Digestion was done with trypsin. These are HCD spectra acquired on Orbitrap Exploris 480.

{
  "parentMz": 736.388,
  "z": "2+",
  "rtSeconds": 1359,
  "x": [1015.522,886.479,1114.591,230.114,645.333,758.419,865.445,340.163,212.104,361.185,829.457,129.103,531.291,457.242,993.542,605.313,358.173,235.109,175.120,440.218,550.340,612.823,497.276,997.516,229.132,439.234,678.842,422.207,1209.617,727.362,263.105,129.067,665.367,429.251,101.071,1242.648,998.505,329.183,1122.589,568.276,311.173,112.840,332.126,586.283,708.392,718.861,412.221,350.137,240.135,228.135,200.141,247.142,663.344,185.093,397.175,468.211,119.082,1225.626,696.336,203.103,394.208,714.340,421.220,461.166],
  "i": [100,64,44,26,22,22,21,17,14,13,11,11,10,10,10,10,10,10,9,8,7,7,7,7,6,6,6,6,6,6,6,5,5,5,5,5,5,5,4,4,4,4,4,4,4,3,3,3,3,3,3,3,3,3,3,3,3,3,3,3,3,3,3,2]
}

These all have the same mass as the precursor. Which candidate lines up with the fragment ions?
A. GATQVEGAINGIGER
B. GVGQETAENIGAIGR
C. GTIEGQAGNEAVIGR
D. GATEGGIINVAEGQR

Answer A: GATQVEGAINGIGER. Counting the matched b and y ions gives 16 for A, 2 for B, 5 for C and 6 for D.

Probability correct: 0.90
Fragment matches: 101.071 [a2], 129.067 [b2], 175.120 [y1], 200.141 [int QV-CO], 212.104 [b3-H2O], 228.135 [int QV], 230.114 [b3], 311.173 [int TQV-H2O], 329.183 [int TQV], 340.163 [b4-H2O], 358.173 [b4], 361.185 [y3], 429.251 [a5], 439.234 [b5-H2O], 440.218 [b5-NH3], 457.242 [b5], 531.291 [y5], 568.276 [b6-H2O], 586.283 [b6], 612.823 [y12-H2O++], 645.333 [y6], 663.344 [y13-H2O++], 696.336 [b8-H2O], 714.340 [b8], 758.419 [y7], 829.457 [y8], 886.479 [y9], 997.516 [y10-H2O], 1015.522 [y10], 1114.591 [y11], 1225.626 [y12-NH3], 1242.648 [y12]